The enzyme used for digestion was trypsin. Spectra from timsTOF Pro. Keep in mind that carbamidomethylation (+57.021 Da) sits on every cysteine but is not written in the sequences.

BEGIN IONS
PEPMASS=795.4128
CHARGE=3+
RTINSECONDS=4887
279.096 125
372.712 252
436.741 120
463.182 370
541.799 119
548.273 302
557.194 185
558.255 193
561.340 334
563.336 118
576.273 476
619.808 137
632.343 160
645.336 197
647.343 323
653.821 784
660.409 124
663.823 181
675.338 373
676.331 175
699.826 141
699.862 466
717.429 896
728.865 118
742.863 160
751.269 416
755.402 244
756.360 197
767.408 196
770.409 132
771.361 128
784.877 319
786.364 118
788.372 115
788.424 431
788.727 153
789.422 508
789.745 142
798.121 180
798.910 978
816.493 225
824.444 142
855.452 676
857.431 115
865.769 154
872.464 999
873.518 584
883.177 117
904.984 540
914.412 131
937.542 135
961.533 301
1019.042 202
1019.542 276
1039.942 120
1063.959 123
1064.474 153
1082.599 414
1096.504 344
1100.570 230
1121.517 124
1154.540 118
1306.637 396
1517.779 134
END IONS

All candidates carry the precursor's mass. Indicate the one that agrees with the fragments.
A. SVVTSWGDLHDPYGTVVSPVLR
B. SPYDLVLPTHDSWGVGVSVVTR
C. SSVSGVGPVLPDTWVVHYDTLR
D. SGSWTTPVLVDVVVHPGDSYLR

Selected: B, SPYDLVLPTHDSWGVGVSVVTR. Ion types: b and y; matched: 0 for A, 19 for B, 2 for C and 1 for D.

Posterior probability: 99%
Matched peaks:
798.910 → y15 2+
717.429 → y7
855.452 → y16 2+
873.518 → y9
904.984 → y17 2+
789.422 → prec-H2O 3+
576.273 → b5
699.862 → y13 2+
788.424 → b7
675.338 → b6
463.182 → b4
561.340 → y5
647.343 → a6
784.877 → b14 2+
548.273 → a5
961.533 → y18 2+
1019.542 → y19 2+ isotope
1100.570 → y20 2+
816.493 → y8
1019.042 → y19 2+
756.360 → b13 2+
558.255 → b5-H2O
789.745 → prec-NH3 3+
619.808 → b11 2+
770.409 → b7-H2O
279.096 → internal-YD
660.409 → y6